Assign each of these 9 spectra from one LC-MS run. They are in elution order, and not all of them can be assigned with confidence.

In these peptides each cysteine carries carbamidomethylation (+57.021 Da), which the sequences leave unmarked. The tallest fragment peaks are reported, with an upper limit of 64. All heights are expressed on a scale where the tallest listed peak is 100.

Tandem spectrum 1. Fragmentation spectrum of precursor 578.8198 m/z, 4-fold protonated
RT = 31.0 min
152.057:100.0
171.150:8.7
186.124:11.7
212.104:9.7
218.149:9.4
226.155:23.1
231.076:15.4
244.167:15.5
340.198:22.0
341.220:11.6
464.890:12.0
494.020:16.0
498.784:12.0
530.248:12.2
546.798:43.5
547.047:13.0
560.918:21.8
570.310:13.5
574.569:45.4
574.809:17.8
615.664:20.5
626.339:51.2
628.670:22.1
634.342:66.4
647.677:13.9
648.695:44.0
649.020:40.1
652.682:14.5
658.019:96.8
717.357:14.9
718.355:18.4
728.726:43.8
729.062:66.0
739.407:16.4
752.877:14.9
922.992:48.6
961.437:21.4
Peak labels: 244.167 y2 +PK, 341.220 y3 +P, 922.992 y20++, 615.664 y20+++, 728.726 y24+++, 546.798 y24++++, 226.155 b2 +KP, 340.198 b4 +GG, 634.342 b21+++, 658.019 b22+++ +A, 574.569 prec-NH3++++, 212.104 int(PGG), 547.047 y24++++ isotope, 729.062 y24+++ isotope
ID: KPGGKPTAGASRPAAGRPGGEAPPK
Confidence: 90%
Mods: none
Elemental formula: C99H166N34O30
Precursor mass error: -0.4 ppm
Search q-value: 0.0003

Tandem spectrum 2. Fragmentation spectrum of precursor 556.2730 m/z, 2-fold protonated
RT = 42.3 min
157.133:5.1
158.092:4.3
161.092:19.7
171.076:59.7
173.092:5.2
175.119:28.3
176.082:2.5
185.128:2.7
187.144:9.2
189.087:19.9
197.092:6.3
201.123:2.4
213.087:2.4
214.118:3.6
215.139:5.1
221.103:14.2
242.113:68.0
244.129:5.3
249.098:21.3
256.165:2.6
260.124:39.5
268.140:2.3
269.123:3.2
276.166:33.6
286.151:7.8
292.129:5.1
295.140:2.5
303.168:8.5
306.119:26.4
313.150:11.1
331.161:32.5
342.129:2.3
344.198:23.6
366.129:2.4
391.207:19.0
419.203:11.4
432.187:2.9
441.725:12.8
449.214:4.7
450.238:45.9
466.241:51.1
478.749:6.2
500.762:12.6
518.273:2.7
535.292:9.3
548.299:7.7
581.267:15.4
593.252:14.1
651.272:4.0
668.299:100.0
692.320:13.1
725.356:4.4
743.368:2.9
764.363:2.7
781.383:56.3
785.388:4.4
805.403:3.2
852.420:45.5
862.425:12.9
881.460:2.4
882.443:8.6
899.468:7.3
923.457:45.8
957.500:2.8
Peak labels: 175.119 y1 +R, 466.241 y3 +YQ, 581.267 y4 +D, 668.299 y5 +S, 781.383 y6 +I, 852.420 y7 +A, 923.457 y8 +A, 189.087 b2 +ST, 260.124 b3 +A, 331.161 b4 +A, 158.092 y1-NH3, 286.151 y2-NH3, 449.214 y3-NH3, 651.272 y5-NH3, 764.363 y6-NH3, 171.076 b2-H2O, 242.113 b3-H2O, 313.150 b4-H2O, 161.092 a2, 303.168 a4, 157.133 int(AI-CO), 173.092 int(TA), 185.128 int(AI), 201.123 int(IS), 244.129 int(TAA), 256.165 int(AAI), 292.129 int(YQ), 366.129 int(SDY)
ID: STAAISDYQR
Confidence: 99%
Mods: none
Elemental formula: C46H74N14O18
Precursor mass error: +0.8 ppm
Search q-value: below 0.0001

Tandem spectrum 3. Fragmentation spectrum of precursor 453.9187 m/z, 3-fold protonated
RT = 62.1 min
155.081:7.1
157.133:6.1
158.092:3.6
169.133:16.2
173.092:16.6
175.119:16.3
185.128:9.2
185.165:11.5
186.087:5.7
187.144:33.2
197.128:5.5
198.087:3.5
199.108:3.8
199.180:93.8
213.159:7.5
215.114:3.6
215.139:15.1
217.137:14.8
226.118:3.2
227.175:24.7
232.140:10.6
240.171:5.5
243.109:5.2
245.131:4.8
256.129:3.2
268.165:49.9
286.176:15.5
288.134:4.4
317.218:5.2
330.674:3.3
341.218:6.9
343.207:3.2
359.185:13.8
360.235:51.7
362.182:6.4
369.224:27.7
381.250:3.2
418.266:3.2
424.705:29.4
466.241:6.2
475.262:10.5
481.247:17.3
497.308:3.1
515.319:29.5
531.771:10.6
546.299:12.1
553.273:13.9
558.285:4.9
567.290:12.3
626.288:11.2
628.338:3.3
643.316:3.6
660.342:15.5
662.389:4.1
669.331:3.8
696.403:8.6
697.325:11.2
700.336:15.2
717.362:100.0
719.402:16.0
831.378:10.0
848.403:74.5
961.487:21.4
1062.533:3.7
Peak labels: 175.119 y1 +R, 232.140 y2 +G, 360.235 y3 +K, 475.262 y4 +D, 546.299 y5 +A, 660.342 y6 +N, 330.674 y6++, 717.362 y7 +G, 359.185 y7++, 848.403 y8 +M, 424.705 y8++, 961.487 y9 +L, 481.247 y9++, 1062.533 y10 +T, 531.771 y10++, 567.290 y11++ +A, 227.175 b2 +II, 158.092 y1-NH3, 215.114 y2-NH3, 343.207 y3-NH3, 643.316 y6-NH3, 700.336 y7-NH3, 831.378 y8-NH3, 558.285 y11-H2O++, 381.250 b4-H2O, 199.180 a2, 155.081 int(AT-H2O), 157.133 int(IA-CO), 173.092 int(AT), 185.128 int(IA), 187.144 int(TL-CO), 197.128 int(TL-H2O), 215.139 int(TL), 217.137 int(LM-CO), 245.131 int(LM), 268.165 int(IAT-H2O), 286.176 int(IAT)
ID: IIATLMGNADKGR
Confidence: 99%
Mods: none
Elemental formula: C57H102N18O18S
Precursor mass error: +0.2 ppm
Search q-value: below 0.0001
Probable second peptide in the scan: GGAGFPTGLK, 2+, precursor 452.75. Ions: 186.087 b3, 243.109 b4, 317.218 y3, 418.266 y4, 515.319 y5, 662.389 y6

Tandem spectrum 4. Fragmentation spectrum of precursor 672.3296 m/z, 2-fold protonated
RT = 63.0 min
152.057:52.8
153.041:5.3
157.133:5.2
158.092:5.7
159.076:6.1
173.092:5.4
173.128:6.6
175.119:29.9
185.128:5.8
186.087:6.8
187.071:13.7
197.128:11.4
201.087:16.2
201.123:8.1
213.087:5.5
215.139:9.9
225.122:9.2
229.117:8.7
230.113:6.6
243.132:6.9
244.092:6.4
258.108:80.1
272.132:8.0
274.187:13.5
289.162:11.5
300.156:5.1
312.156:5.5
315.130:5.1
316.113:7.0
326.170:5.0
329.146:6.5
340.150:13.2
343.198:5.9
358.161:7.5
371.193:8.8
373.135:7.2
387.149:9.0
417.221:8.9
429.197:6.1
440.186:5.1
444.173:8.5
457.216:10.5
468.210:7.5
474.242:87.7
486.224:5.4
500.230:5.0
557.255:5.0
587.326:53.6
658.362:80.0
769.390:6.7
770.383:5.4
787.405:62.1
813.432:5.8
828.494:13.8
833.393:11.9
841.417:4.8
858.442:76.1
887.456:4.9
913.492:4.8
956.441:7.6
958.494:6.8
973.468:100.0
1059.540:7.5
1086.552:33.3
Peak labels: 175.119 y1 +R, 289.162 y2 +N, 417.221 y3 +Q, 474.242 y4 +G, 587.326 y5 +L, 658.362 y6 +A, 787.405 y7 +E, 858.442 y8 +A, 973.468 y9 +D, 1086.552 y10 +L, 258.108 b3 +GAE, 371.193 b4 +L, 486.224 b5 +D, 557.255 b6 +A, 158.092 y1-NH3, 272.132 y2-NH3, 457.216 y4-NH3, 769.390 y7-H2O, 770.383 y7-NH3, 841.417 y8-NH3, 956.441 y9-NH3, 468.210 b5-H2O, 230.113 a3, 343.198 a4, 157.133 int(AL-CO), 159.076 int(DA-CO), 173.092 int(AE-CO), 185.128 int(AL), 186.087 int(GQ), 187.071 int(DA), 201.087 int(AE), 201.123 int(LD-CO), 215.139 int(EL-CO), 225.122 int(EL-H2O), 229.117 int(LD), 243.132 int(EL), 300.156 int(LDA), 316.113 int(DAE), 340.150 int(ELD-H2O), 358.161 int(ELD), 387.149 int(DAEA), 429.197 int(AELD)
ID: GAELDAEALGQNR
Confidence: 99%
Mods: none
Elemental formula: C54H90N18O22
Precursor mass error: -2.3 ppm
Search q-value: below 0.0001

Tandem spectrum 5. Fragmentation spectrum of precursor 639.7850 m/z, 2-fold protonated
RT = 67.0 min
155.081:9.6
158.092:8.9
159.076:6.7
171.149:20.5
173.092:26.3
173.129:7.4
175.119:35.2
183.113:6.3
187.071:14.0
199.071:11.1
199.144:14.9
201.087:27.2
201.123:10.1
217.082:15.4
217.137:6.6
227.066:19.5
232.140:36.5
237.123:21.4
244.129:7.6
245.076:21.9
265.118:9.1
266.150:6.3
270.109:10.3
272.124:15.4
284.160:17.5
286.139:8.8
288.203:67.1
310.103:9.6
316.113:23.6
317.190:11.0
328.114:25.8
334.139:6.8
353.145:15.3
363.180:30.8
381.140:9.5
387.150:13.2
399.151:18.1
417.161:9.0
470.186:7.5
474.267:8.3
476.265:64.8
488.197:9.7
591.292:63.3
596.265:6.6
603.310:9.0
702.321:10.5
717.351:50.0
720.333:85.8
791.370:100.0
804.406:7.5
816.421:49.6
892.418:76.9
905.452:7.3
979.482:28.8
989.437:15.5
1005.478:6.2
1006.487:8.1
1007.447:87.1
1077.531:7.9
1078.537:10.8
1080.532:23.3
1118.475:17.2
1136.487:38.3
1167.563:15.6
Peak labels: 175.119 y1 +R, 232.140 y2 +G, 363.180 y3 +M, 476.265 y4 +L, 591.292 y5 +D, 720.333 y6 +E, 791.370 y7 +A, 892.418 y8 +T, 1007.447 y9 +D, 1136.487 y10 +E, 272.124 b3 +AAE, 387.150 b4 +D, 488.197 b5 +T, 158.092 y1-NH3, 702.321 y6-H2O, 989.437 y9-H2O, 1118.475 y10-H2O, 470.186 b5-H2O, 244.129 a3, 155.081 int(TA-H2O), 173.092 int(TA), 199.071 int(DT-H2O), 201.087 int(AE), 217.082 int(DT), 227.066 int(ED-H2O), 245.076 int(ED), 316.113 int(AED), 417.161 int(AEDT)
ID: AAEDTAEDLMGR
Confidence: 99%
Mods: none
Elemental formula: C50H83N15O22S
Precursor mass error: -0.3 ppm
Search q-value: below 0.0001
Probable second peptide in the scan: VVATTGMIADAAR, 2+, precursor 638.34. Ions: 199.144 b2, 317.190 y3, 804.406 y8, 905.452 y9, 1077.531 y11

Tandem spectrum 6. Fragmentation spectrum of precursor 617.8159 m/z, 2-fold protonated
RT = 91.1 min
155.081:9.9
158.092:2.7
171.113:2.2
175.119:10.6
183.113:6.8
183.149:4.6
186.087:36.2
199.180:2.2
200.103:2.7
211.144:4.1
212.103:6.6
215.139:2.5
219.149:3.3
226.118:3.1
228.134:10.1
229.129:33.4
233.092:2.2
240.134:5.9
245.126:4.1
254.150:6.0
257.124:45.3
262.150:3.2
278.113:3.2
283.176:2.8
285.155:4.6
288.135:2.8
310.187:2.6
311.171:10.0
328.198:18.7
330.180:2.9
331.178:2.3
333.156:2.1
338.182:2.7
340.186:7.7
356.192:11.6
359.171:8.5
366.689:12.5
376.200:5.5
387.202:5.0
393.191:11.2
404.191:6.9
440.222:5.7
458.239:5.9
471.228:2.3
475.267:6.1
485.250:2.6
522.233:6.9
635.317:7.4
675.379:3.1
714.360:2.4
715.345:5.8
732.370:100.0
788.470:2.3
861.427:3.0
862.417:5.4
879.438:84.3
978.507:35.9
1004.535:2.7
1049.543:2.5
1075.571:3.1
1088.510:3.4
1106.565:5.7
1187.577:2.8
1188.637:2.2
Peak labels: 175.119 y1 +R, 262.150 y2 +S, 393.191 y3 +M, 522.233 y4 +E, 635.317 y5 +L, 732.370 y6 +P, 366.689 y6++, 879.438 y7 +F, 440.222 y7++, 978.507 y8 +V, 1049.543 y9 +A, 1106.565 y10 +G, 186.087 b3 +GAG, 257.124 b4 +A, 356.192 b5 +V, 245.126 y2-NH3, 714.360 y6-H2O, 715.345 y6-NH3, 861.427 y7-H2O, 862.417 y7-NH3, 338.182 b5-H2O, 485.250 b6-H2O, 158.092 a3, 229.129 a4, 328.198 a5, 171.113 int(AV), 183.149 int(PL-CO), 200.103 int(AGA), 211.144 int(PL), 228.134 int(GAV), 340.186 int(PLE), 471.228 int(PLEM)
ID: GAGAVFPLEMSR
Confidence: 99%
Mods: none
Elemental formula: C54H87N15O16S
Precursor mass error: -0.3 ppm
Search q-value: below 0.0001

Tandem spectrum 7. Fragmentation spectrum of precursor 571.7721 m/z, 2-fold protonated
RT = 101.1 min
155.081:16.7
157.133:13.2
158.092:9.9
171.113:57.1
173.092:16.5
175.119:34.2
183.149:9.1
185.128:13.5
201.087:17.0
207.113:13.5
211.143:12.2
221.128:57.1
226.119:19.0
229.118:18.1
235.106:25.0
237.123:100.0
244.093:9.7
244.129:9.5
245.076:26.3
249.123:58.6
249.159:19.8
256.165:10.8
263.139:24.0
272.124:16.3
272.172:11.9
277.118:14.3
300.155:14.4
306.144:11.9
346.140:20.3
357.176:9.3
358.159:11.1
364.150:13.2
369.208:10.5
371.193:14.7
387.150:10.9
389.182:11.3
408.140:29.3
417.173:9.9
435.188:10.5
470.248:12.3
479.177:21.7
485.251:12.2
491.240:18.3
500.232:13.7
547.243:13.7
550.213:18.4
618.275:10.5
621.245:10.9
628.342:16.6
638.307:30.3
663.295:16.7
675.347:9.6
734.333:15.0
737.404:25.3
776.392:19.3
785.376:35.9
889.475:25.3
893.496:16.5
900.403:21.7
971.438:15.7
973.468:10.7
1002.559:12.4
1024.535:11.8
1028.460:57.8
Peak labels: 237.123 y2 +FA, 256.165 b3 +AAL, 371.193 b4 +D, 500.232 b5 +E, 663.295 b6 +Y, 734.333 b7 +A
ID: AALDEYAATFA
Confidence: 45%
Other candidates: AAIDEYAATFA - 45%
These differ only by I and L, which have the same mass.

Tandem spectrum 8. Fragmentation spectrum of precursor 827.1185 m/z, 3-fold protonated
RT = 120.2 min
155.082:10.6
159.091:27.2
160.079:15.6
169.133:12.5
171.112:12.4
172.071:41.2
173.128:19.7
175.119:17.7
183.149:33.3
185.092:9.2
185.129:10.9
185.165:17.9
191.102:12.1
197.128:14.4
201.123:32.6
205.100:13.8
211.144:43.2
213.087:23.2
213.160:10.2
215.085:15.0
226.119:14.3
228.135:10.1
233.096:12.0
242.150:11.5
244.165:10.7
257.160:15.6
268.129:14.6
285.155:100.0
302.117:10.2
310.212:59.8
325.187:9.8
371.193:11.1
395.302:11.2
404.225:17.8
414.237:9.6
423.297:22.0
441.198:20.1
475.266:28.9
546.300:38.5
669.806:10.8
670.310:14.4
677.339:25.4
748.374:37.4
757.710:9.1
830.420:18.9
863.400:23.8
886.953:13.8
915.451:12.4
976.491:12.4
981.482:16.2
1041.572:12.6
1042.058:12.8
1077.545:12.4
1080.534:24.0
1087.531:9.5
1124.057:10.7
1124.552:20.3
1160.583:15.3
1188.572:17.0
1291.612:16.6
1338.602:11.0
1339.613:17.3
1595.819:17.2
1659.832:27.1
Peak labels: 1659.832 y14, 830.420 y14++, 886.953 y15++ +L, 1041.572 y18++ +PIV, 172.071 b2 +NG, 285.155 b3 +I, 1160.583 y10-NH3, 1595.819 y14-CH4SO, 268.129 b3-NH3, 257.160 a3, 310.212 int(PIV), 423.297 int(LPIV)
ID: NGILPIVLPQEQVDILM[Oxidation]KDAEK
Confidence: 40%
Other candidates: NGILPIVLPQEQVDLLM[Oxidation]KDAEK - 20%; another sequence or form - 40%
These differ only by I and L, which have the same mass.
Probable second peptide in the scan: MTSPTPIRFEMPDLDAMAAATGR, 3+, precursor 827.06. Ions: 175.119 y1, 233.096 b2, 404.225 y4, 475.266 y5, 546.300 y6, 677.339 y7, 748.374 y8, 863.400 y9, 976.491 y10, 1188.572 y12, 1291.612 b11

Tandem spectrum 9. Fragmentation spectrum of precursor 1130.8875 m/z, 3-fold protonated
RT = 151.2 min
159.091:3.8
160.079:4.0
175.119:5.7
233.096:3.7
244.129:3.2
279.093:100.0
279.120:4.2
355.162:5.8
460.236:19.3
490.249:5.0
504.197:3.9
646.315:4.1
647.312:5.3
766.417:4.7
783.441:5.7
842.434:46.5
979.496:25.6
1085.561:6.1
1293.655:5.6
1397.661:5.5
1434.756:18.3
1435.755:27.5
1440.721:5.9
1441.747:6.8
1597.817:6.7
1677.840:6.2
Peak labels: 175.119 y1 +R, 460.236 y4 +PGM, 646.315 y5 +W, 842.434 y7 +PV, 979.496 y8 +H, 490.249 y8++, 1293.655 y11 +NTV, 1440.721 y12 +F, 233.096 b2 +MT, 355.162 int(PEQ), 159.091 immonium W
ID: MTPEQWHQVIDTNLTGVFNTVHPVWPGMR
Confidence: 90%
Mods: none
Elemental formula: C153H228N42O42S2
Precursor mass error: -0.9 ppm
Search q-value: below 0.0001

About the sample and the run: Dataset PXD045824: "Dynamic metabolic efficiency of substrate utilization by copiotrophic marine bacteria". Species listed for the study: Alteromonas macleodii and Ruegeria pomeroyi DSS-3. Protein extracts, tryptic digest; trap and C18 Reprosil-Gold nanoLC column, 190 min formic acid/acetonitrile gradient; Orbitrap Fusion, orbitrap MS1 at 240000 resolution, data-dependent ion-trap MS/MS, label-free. Sample conditions: strain: DSS-3; material: cells; medium: glucose + acetate. The digest was prepared with trypsin. MS used: Orbitrap Fusion.